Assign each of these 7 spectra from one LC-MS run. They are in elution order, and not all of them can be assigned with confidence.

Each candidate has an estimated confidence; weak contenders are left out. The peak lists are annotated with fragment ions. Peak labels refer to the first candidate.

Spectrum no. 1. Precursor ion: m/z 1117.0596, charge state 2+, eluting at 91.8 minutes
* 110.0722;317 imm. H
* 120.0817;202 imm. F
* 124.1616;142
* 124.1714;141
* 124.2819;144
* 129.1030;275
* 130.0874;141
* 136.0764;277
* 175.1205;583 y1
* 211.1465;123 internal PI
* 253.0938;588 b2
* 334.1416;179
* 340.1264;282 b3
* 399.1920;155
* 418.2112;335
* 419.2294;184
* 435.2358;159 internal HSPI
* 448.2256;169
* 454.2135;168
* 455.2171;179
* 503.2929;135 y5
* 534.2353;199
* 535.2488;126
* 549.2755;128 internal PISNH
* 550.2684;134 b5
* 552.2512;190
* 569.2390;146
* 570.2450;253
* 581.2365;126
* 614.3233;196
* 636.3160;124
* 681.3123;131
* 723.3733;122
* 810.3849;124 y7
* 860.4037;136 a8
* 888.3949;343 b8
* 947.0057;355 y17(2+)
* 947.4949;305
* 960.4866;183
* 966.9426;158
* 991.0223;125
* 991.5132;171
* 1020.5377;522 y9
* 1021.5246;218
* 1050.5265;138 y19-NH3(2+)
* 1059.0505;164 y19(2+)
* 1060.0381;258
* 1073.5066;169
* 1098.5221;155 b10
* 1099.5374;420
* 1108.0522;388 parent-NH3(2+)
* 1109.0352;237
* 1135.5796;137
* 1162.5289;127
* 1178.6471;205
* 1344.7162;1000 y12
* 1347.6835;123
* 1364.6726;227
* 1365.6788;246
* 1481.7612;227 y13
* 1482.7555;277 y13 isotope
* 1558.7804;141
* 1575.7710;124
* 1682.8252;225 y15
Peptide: DHSPISNHPLNPLFC[Carbamidomethyl]GSLAR at M+1
Confidence: very strong, 99%
Modifications: carbamidomethylation on C15 | Molecular formula: C97H150N30O29S | Intensity explained: 47% | Observed mass: 2232.105 Da (M+1 peak) | Order not fixed by the main ion series: P4-I5, S6-N7, P9-L10, P12-L13, F14-C15, G16-A19

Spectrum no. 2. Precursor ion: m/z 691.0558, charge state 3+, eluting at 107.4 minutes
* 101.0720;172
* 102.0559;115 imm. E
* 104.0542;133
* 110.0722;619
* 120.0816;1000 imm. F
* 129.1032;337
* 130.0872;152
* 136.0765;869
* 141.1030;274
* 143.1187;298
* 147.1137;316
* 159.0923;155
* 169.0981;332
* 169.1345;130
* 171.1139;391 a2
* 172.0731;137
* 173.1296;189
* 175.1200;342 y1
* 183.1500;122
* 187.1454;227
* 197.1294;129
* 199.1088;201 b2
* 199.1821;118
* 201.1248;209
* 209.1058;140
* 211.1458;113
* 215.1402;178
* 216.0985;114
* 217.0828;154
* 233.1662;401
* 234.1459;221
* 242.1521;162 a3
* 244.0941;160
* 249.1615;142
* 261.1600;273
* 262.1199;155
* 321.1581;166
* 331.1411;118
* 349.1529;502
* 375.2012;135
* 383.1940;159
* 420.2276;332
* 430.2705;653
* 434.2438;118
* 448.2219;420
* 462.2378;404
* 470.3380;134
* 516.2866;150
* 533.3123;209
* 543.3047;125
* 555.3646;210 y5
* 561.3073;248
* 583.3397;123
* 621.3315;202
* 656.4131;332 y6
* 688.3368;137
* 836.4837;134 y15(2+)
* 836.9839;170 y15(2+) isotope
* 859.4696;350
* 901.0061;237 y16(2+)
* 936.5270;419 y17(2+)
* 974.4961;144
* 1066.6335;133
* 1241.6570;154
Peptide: TPAENLRPFSTSITGPLIR at M+1
Confidence: strong, 85%
Also possible: something else (very weak, 15%)
Modifications: none | Molecular formula: C92H152N26O28 | Intensity explained: 24% | Observed mass: 2070.146 Da (M+1 peak) | Order not fixed by the main ion series: T1-P2, N5-I13, G15-I18

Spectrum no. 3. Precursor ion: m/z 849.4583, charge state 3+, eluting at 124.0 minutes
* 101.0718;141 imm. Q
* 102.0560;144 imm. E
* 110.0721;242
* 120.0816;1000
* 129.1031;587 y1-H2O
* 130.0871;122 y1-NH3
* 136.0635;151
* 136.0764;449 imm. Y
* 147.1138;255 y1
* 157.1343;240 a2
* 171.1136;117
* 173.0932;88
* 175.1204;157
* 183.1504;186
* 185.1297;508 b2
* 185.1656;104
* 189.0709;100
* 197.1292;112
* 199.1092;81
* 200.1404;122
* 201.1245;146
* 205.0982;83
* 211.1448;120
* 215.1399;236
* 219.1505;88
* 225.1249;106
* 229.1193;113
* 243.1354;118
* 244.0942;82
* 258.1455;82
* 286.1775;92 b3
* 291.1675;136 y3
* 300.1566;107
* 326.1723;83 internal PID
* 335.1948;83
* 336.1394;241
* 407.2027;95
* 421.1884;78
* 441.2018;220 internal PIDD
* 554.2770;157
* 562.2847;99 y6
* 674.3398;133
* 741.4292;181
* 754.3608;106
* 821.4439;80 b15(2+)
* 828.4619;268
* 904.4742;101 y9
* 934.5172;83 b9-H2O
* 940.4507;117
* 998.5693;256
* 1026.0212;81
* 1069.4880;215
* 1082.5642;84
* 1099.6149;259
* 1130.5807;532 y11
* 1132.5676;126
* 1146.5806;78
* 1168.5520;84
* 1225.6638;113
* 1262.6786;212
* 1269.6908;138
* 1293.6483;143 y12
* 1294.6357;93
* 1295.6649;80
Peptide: IATPIDDILATKYPETIQGVDGSK at M+1
Confidence: strong, 90%
Modifications: none | Molecular formula: C113H185N27O39 | Intensity explained: 36% | Observed mass: 2545.353 Da (M+1 peak) | Order not fixed by the main ion series: I1-A2, P4-K12, P14-E15, T16-Q18, G19-D21, G22-S23

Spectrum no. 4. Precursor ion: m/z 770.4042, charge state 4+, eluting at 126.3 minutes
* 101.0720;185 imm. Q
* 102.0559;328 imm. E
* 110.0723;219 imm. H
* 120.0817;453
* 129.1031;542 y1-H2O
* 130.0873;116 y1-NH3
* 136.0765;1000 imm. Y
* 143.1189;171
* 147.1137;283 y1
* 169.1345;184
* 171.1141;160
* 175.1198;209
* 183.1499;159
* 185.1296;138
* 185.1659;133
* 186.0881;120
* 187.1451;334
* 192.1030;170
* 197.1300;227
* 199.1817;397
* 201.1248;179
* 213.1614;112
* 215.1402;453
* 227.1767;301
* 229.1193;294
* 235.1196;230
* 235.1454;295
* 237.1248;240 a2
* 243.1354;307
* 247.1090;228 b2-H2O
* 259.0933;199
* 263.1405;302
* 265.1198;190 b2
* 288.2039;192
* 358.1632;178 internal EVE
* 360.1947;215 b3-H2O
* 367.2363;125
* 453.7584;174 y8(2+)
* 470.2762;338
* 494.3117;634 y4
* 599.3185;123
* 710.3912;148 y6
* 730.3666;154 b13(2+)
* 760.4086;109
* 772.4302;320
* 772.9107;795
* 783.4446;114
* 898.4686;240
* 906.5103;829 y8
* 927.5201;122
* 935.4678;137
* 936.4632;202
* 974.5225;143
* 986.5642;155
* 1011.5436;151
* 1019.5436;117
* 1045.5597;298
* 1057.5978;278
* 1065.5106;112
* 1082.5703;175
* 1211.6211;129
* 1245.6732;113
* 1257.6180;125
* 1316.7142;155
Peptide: YTLLGPLHYDSAQIEVEELPVTDPHIK at M+1
Confidence: weak, 60%
Also possible: something else (weak, 40%)
Observed mass: 3077.588 Da (M+1 peak)

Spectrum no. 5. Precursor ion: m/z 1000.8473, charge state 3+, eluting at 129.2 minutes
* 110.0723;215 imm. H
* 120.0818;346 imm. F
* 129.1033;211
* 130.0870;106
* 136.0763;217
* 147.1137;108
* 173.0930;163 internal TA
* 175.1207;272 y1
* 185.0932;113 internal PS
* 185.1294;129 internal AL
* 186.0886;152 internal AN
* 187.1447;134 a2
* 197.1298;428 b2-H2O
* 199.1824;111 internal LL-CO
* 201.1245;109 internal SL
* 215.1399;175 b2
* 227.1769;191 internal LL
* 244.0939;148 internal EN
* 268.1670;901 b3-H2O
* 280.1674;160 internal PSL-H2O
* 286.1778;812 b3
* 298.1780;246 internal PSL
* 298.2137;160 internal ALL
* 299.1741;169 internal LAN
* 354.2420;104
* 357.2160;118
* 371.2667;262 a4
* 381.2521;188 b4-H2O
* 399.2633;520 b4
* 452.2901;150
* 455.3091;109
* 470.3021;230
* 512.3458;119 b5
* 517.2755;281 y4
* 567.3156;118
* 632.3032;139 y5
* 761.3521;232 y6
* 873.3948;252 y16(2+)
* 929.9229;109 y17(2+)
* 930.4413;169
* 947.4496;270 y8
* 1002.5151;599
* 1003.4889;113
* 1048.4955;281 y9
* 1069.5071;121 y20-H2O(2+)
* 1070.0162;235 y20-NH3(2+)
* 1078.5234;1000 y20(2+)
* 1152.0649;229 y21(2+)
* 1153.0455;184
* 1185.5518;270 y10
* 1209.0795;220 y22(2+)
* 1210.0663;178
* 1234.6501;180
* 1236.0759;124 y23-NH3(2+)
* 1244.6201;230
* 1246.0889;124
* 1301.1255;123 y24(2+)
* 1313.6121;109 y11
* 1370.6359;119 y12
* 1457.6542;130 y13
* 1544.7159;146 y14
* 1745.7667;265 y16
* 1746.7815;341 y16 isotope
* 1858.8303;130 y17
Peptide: ITALLANFPSLISNSSGQHTSVEDENVR at M+1
Confidence: very strong, 99%
Modifications: none | Molecular formula: C128H207N37O46 | Intensity explained: 78% | Observed mass: 2999.520 Da (M+1 peak) | Order not fixed by the main ion series: I1-T2, P9-L11, S13-N14, S21-V22, E25-V27

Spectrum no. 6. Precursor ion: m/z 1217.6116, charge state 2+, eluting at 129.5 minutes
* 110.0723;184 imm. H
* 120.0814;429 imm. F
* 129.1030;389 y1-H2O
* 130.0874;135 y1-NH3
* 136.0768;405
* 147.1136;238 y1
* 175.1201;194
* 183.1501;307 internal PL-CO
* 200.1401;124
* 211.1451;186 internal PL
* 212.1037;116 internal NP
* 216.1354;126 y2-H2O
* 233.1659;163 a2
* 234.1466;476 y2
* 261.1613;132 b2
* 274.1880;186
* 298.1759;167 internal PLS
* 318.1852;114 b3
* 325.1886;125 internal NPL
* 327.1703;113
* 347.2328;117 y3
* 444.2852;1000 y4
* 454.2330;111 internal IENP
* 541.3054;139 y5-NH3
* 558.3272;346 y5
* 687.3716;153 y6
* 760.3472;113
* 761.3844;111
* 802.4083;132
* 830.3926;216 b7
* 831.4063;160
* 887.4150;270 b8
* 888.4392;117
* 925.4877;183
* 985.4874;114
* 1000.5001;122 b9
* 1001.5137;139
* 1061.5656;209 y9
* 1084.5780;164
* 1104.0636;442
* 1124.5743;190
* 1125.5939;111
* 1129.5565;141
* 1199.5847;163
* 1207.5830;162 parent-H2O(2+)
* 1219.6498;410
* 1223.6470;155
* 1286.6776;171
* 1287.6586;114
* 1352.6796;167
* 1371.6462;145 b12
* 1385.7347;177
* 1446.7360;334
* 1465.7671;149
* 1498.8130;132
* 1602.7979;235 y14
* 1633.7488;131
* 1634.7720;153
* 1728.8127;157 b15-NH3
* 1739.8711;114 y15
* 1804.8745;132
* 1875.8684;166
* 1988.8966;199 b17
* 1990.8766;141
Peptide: IFGFNNHGIQQDFNIENPLSK at M+2
Confidence: very strong, 99%
Modifications: none | Molecular formula: C110H162N30O33 | Intensity explained: 55% | Observed mass: 2433.209 Da (M+2 peak) | Order not fixed by the main ion series: I1-F2, F4-N6, Q10-D12, F13-I15

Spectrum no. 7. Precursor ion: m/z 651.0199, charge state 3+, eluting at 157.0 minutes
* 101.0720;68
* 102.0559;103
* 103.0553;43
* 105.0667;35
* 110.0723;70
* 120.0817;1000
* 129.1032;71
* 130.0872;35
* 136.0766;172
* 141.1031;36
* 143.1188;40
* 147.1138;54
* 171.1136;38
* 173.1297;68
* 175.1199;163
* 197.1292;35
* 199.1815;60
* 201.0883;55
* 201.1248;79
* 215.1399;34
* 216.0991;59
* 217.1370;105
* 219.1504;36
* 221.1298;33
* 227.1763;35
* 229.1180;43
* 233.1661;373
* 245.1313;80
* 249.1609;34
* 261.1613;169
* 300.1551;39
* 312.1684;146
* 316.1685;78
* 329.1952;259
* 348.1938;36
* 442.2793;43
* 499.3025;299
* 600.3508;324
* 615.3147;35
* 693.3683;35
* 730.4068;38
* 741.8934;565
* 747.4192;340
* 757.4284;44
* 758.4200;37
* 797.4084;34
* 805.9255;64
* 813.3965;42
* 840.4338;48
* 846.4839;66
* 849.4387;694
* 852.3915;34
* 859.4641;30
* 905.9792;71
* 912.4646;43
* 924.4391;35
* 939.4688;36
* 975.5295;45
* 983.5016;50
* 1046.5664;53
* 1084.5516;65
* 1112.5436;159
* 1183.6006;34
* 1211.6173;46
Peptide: not identified
Observed mass: 1950.038 Da

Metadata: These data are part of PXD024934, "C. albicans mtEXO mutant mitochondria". The sample under study is from Candida albicans. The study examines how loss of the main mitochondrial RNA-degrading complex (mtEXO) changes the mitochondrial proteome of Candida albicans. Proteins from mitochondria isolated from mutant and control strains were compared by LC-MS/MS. Conditions of this sample: material: isolated mitochondria; extract: FASP trypsin digest. The peptides come from proteins digested with trypsin. Recorded with HCD fragmentation (instrument: LTQ Orbitrap Elite).